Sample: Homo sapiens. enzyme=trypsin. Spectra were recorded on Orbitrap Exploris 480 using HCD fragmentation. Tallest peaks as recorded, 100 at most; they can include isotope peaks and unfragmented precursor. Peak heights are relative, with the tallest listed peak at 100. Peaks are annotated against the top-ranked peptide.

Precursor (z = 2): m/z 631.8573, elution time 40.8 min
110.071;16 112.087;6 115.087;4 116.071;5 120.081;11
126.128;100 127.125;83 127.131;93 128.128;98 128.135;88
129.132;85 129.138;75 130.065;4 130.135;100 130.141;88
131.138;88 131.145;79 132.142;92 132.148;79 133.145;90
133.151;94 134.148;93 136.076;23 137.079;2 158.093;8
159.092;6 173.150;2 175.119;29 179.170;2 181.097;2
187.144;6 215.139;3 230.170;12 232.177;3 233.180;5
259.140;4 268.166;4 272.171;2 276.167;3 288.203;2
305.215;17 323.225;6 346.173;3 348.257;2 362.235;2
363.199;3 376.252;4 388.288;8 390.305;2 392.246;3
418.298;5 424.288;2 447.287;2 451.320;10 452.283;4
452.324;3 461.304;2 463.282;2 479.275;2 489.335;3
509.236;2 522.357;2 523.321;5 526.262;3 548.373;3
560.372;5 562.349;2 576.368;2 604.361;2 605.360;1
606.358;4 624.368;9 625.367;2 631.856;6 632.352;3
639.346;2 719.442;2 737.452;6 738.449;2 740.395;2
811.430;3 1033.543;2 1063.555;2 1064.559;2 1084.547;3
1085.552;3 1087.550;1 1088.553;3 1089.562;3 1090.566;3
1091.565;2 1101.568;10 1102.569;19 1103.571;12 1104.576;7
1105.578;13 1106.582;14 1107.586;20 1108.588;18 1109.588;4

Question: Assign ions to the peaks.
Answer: y1 (175.12), y2 (276.17), y3 (363.20), y4 (526.26), y5 (639.35), y6 (740.40), y7 (811.43), b1 (452.28), b2 (523.32), b3 (624.37), b4 (737.45), y1-NH3 (158.09), y2-NH3 (259.14), y3-NH3 (346.17), y4-NH3 (509.24), b3-H2O (606.36), b4-H2O (719.44), a1 (424.29), precursor++ (631.86), immonium R-NH3 (112.09), immonium F (120.08), immonium Y (136.08), whole tag (305.22), tag reporter (126.13), tag reporter (127.13), tag reporter (127.13), tag reporter (128.13), tag reporter (128.14), tag reporter (129.13), tag reporter (129.14), tag reporter (130.14), tag reporter (130.14), tag reporter (131.14), tag reporter (131.15), tag reporter (132.14), tag reporter (132.15), tag reporter (133.15), tag reporter (133.15), tag reporter (134.15), immonium Y M+1 (137.08), b3 M+1 (625.37), precursor++ M+1 (632.35), b4 M+1 (738.45)

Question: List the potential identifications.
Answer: [TMTpro]-FATLYSTR (almost certain)

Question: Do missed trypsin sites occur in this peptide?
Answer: No site was missed.

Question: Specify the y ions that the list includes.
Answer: y1, y2, y3, y4, y5, y6 and y7.

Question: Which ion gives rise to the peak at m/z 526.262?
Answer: That's y4 at m/z 526.262, in other words the last 4 residues (YSTR), charge 1+.